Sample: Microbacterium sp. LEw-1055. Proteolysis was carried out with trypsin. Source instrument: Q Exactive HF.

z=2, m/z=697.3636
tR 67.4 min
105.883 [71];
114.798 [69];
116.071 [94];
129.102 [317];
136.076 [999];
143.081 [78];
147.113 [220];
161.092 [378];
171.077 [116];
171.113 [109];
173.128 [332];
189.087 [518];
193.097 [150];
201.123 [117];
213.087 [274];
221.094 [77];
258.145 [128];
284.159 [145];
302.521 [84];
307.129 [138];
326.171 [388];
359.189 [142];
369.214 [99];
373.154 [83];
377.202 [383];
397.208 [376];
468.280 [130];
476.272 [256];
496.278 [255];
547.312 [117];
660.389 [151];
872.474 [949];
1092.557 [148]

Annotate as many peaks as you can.
147.113 y1 +K, 377.202 y3 +TE, 476.272 y4 +V, 547.312 y5 +A, 660.389 y6 +L, 872.474 y8 +PD, 1092.557 y10 +GY, 189.087 b2 +TS, 359.189 b4 +IG, 129.102 y1-H2O, 258.145 y2-H2O, 171.077 b2-H2O, 284.159 b3-H2O, 161.092 a2, 171.113 internal IG, 173.128 internal SI-CO, 193.097 internal GY-CO, 201.123 internal SI, 213.087 internal PD, 221.094 internal GY, 326.171 internal PDL, 397.208 internal PDLA, 496.278 internal PDLAV, 136.076 imm Y

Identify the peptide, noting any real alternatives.
TSIGYPDLAVTEK, 0.99

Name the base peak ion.
Peak m/z 136.076 -> imm Y: the immonium ion of tyrosine.

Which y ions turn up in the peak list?
y1, y3, y4, y5, y6, y8 and y10.

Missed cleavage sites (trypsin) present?
No, none.

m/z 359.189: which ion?
The ion observed at m/z 359.189 is b4. It represents the first 4 residues (TSIG), charge 1+.